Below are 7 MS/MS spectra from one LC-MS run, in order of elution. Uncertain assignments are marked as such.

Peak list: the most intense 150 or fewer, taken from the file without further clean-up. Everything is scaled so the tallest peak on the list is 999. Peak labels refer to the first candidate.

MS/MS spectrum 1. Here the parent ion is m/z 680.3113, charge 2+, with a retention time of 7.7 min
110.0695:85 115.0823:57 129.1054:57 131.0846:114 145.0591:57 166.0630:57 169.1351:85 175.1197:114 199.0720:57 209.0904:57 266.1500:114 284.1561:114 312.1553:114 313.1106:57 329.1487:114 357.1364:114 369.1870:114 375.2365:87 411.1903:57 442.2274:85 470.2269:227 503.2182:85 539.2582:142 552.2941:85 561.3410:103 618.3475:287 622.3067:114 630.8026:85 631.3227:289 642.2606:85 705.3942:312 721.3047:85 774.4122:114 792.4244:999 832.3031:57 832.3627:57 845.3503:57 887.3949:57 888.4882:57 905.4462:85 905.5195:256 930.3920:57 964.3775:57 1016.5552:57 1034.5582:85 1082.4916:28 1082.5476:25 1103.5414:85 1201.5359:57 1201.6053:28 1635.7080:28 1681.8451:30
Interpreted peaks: 175.1197 is y1 +R; 375.2365 is y3 +SL; 561.3410 is y5 +SV; 618.3475 is y6 +G; 705.3942 is y7 +S; 792.4244 is y8 +S; 905.5195 is y9 +L; 1034.5582 is y10 +E; 1201.5359 is y11 +S(+79.97); 774.4122 is y8-H2O; 888.4882 is y9-NH3; 1016.5552 is y10-H2O; 552.2941 is y11-H3PO4^2; 357.1364 is b4-H3PO4; 470.2269 is b5-H3PO4; 887.3949 is b10-H3PO4; 131.0846 is a2; 631.3227 is parent-H3PO4^2
Putative peptide: SAS(+79.97)ELSSGSVSLR (highly likely) / S(+79.97)ASELSSGSVSLR (less likely)
These differ only in where the modification sits.
Molecular formula: C51H91N16O25P; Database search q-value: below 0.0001

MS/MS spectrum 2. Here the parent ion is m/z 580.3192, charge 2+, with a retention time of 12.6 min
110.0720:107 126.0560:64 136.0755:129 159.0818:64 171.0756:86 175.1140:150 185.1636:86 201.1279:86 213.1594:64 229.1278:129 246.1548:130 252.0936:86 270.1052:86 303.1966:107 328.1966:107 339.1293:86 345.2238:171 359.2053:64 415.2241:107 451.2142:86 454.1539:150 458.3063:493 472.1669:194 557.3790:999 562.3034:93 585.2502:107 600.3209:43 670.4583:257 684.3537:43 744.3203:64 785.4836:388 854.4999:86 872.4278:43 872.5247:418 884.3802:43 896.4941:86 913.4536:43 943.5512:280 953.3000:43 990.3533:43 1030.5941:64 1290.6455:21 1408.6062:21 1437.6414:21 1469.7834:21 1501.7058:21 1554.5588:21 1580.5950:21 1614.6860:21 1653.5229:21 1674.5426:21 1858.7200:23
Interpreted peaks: 246.1548 is y2 +AR; 345.2238 is y3 +V; 458.3063 is y4 +I; 557.3790 is y5 +V; 670.4583 is y6 +I; 785.4836 is y7 +D; 872.5247 is y8 +S; 943.5512 is y9 +A; 1030.5941 is y10 +S; 229.1278 is y2-NH3; 328.1966 is y3-NH3; 854.4999 is y8-H2O; 270.1052 is b3-H2O; 472.1669 is b5-H2O; 585.2502 is b6-H2O; 185.1636 is internal-IV-CO; 213.1594 is internal-IV
Putative peptide: ESASDIVIVAR (almost certain)
Molecular formula: C49H86N14O18; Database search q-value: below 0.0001

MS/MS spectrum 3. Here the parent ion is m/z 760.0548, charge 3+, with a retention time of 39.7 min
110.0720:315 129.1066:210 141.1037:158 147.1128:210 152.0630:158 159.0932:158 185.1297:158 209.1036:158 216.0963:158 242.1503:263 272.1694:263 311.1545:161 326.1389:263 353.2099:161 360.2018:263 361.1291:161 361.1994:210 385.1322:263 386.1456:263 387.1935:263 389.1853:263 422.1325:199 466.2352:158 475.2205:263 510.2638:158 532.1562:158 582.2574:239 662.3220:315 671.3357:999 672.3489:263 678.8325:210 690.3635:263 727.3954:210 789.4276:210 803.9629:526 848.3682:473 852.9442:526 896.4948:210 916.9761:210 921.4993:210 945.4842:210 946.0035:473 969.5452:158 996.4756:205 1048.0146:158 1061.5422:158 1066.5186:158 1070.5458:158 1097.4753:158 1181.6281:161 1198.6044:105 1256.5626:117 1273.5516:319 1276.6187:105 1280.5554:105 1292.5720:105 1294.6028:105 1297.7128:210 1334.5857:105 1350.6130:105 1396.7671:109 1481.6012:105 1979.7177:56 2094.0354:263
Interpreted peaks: 147.1128 is y1 +K; 996.4756 is y9; 852.9442 is y16^2; 916.9761 is y18^2 +GA; 945.4842 is y19^2 +G; 2094.0354 is y21 +GM(+15.99); 185.1297 is b2 +AL; 242.1503 is b3 +G; 389.1853 is b4 +M(+15.99); 803.9629 is b17^2; 1066.5186 is b22^2; 475.2205 is y5-H3PO4; 671.3357 is y7-H3PO4; 969.5452 is y10-H3PO4; 1297.7128 is y13-H3PO4; 1396.7671 is y14-H3PO4; 896.4948 is y19-H3PO4^2; 510.2638 is b7-CH4SO; 727.3954 is parent-H3PO4^3
Putative peptide: ALGM(+15.99)GGAPLVVQTAVKPVDS(+79.97)GSK (about even) / ALGM(+15.99)GGAPLVVQTAVKPVDSGS(+79.97)K (about even)
These differ only in where the modification sits.

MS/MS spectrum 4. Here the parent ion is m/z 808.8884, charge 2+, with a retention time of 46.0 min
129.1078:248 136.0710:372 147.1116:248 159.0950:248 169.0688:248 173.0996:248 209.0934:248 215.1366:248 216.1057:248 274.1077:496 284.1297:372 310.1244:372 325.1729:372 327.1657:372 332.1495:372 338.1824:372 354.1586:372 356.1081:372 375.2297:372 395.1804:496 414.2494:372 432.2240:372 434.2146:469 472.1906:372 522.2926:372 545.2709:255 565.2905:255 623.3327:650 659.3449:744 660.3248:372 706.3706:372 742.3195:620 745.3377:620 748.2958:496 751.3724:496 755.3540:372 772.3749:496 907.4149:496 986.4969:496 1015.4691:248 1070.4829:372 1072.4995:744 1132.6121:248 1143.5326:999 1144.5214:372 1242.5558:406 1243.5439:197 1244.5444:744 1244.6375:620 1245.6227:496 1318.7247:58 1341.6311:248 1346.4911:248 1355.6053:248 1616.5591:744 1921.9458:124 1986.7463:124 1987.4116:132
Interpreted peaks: 147.1116 is y1 +K; 375.2297 is y3 +VE; 522.2926 is y4 +F; 659.3449 is y5 +H; 1072.4995 is y8 +SYY; 1143.5326 is y9 +A; 1242.5558 is b11; 1341.6311 is b12 +V
Putative peptide: GDSLTASYYHFVEK (highly likely)
Molecular formula: C74H105N17O24; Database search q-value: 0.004

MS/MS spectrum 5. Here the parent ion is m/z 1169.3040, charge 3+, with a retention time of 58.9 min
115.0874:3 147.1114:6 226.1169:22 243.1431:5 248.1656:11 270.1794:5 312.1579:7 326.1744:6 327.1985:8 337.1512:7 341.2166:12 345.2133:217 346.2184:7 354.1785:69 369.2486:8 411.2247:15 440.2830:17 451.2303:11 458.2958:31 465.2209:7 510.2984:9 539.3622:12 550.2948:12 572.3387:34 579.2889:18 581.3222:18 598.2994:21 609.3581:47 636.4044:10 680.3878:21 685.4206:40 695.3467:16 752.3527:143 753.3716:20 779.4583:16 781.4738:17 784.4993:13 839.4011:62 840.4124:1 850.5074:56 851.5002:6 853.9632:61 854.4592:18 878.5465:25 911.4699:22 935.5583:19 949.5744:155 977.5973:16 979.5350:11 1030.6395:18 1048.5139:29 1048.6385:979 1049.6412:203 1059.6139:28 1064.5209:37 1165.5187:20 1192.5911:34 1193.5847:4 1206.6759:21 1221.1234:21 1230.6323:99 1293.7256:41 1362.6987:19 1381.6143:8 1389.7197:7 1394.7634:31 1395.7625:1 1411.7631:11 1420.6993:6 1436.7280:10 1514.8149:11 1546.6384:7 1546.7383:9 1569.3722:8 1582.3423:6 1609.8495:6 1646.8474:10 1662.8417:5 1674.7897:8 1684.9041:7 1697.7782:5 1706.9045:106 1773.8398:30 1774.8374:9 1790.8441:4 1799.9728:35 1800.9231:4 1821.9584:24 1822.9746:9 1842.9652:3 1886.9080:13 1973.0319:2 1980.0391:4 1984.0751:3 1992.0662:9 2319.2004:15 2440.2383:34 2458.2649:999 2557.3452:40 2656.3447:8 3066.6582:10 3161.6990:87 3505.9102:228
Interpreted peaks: 147.1114 is y1 +K; 345.2133 is y3 +PT; 458.2958 is y4 +I; 572.3387 is y5 +N; 685.4206 is y6 +L; 784.4993 is y7 +V; 1059.6139 is y9 +FQ; 1206.6759 is y10 +F; 1293.7256 is y11 +S; 1394.7634 is y12 +T; 1609.8495 is y14 +SQ; 1706.9045 is y15 +P; 853.9632 is y15^2; 1821.9584 is y16 +D; 911.4699 is y16^2; 1992.0662 is y18 +GL; 2458.2649 is y23; 2557.3452 is y24 +V; 2656.3447 is y25 +V; 3066.6582 is y29; 270.1794 is b3 +VGL; 369.2486 is b4 +V; 440.2830 is b5 +A; 636.4044 is b7 +PV; 850.5074 is b9 +DV; 949.5744 is b10 +V; 1048.6385 is b11 +V; 1799.9728 is b19; 1984.0751 is b21 +PS; 3161.6990 is b31; 327.1985 is y3-H2O; 2440.2383 is y23-H2O; 1221.1234 is y23-NH3^2; 1030.6395 is b11-H2O; 3505.9102 is parent; 341.2166 is internal-QVL; 411.2247 is internal-PVDV; 609.3581 is internal-PVDVVV; 346.2184 is y3 iso1; 854.4592 is y15^2 iso1; 1049.6412 is b11 iso1; 1395.7625 is y12 iso1; 1822.9746 is y16 iso1
Putative peptide: VGLVAPVDVVVPPGNTGLDPSQTSFFQVLNIPTK (highly likely)
Molecular formula: C161H257N39O48; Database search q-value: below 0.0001

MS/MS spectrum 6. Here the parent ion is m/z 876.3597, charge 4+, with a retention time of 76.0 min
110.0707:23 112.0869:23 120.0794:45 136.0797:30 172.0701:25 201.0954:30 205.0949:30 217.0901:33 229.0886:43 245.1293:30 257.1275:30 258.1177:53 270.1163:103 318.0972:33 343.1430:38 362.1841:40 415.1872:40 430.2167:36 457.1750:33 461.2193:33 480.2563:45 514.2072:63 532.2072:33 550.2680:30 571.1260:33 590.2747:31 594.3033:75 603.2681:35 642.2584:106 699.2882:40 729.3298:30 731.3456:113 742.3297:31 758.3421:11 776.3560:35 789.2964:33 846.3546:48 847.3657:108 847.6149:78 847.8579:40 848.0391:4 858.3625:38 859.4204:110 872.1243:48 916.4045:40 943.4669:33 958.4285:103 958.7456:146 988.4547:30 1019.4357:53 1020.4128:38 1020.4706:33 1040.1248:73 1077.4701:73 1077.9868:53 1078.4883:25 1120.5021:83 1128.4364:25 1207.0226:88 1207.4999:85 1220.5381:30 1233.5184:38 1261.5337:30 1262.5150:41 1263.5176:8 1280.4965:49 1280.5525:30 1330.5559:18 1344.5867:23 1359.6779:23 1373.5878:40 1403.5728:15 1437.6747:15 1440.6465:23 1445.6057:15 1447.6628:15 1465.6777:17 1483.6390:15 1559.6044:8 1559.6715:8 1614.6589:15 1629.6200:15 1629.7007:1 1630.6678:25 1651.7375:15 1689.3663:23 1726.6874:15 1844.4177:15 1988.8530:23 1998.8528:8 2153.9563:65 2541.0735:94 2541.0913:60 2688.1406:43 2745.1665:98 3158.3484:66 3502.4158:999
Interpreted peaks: 480.2563 is y4; 594.3033 is y5 +N; 731.3456 is y6 +H; 859.4204 is y8 +GA; 430.2167 is y8^2; 1019.4357 is y9 +C(+57.02); 1120.5021 is y10 +T; 2153.9563 is y18; 1077.4701 is y18^2; 1207.0226 is y21^2 +GSD; 2541.0735 is y23 +GA; 2688.1406 is y24 +F; 1344.5867 is y24^2; 2745.1665 is y25 +G; 958.4285 is y27^3 +GA; 172.0701 is b3 +GGG; 229.0886 is b4 +G; 245.1293 is y2-NH3; 1262.5150 is y11-H2O; 1726.6874 is y14-H2O; 1233.5184 is y22-H2O^2; 532.2072 is b7-H3PO4; 3502.4158 is parent; 110.0707 is imm(H); 112.0869 is imm(R-NH3); 120.0794 is imm(F); 1263.5176 is y11-H2O iso1
Putative peptide: GGGGSS(+79.97)FGAGFGAGSDVRPGDWYC(+57.02)TC(+57.02)GAHNFASR (about even) / GGGGS(+79.97)SFGAGFGAGSDVRPGDWYC(+57.02)TC(+57.02)GAHNFASR (about even)
These differ only in where the modification sits.

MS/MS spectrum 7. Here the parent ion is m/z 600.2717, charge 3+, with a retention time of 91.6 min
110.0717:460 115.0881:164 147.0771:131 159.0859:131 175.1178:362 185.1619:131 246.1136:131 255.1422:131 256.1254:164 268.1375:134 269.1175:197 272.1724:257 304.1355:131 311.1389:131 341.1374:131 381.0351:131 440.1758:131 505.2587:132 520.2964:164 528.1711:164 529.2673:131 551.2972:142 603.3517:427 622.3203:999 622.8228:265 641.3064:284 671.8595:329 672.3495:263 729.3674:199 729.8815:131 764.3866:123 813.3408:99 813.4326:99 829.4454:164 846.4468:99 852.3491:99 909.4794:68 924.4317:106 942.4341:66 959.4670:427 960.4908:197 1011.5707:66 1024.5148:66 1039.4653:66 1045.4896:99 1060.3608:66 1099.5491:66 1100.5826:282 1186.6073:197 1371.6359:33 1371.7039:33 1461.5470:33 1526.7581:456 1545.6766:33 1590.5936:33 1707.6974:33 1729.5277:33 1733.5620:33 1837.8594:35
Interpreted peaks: 175.1178 is y1 +R; 603.3517 is y5; 959.4670 is y9; 1186.6073 is y11 +AR; 622.3203 is y12^2 +G; 671.8595 is y13^2 +V; 729.3674 is y14^2 +D; 942.4341 is y9-NH3; 1526.7581 is y15-H2O; 764.3866 is y15-NH3^2; 622.8228 is y12^2 iso1
Putative peptide: S(+79.97)SSDVGARPSGDSLVER (about even) / SS(+79.97)SDVGARPSGDSLVER (less likely) / SSS(+79.97)DVGARPSGDSLVER (less likely)
These differ only in where the modification sits.

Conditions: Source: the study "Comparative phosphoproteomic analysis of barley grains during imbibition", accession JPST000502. Recorded for this sample: organism: Hordeum vulgare; strain: Golden Promise; material: embryo; extract: phosphopeptide enrichment (HAMMOC, titania). Digestion protease: trypsin. Instrument for these spectra: TripleTOF 5600.